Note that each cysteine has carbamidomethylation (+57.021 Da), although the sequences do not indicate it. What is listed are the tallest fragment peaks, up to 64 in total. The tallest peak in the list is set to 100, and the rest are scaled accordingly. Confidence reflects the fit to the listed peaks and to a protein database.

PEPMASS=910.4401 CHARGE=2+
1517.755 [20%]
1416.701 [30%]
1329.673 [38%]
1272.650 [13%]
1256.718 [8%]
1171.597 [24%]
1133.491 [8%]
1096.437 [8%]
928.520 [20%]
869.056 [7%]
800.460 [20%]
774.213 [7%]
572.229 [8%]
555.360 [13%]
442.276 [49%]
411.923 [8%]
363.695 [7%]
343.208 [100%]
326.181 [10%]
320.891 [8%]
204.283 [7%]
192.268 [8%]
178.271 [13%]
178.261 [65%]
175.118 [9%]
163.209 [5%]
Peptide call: SSQTSGTNEQSSAIVPAR [99%]
Elemental formula: C72H122N24O31
Mass error: -2.8 ppm
Cleavages seen: 11 of 17
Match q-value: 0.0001
Observed mass: 1818.866 Da
Stretches of unproven order: S1-Q3, N8-E9, S11-A13, P16-A17
Peak assignments: 175.118 y1, 326.181 y3-NH3, 343.208 y3, 442.276 y4, 555.360 y5, 800.460 y8, 928.520 y9, 1171.597 y11, 1272.650 y12, 1329.673 y13, 1416.701 y14, 1517.755 y15

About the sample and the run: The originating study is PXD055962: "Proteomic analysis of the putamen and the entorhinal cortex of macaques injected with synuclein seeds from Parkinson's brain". Sample details: organism: Papio (baboon). The digestion used trypsin. Acquisition: HCD on Orbitrap Fusion Lumos.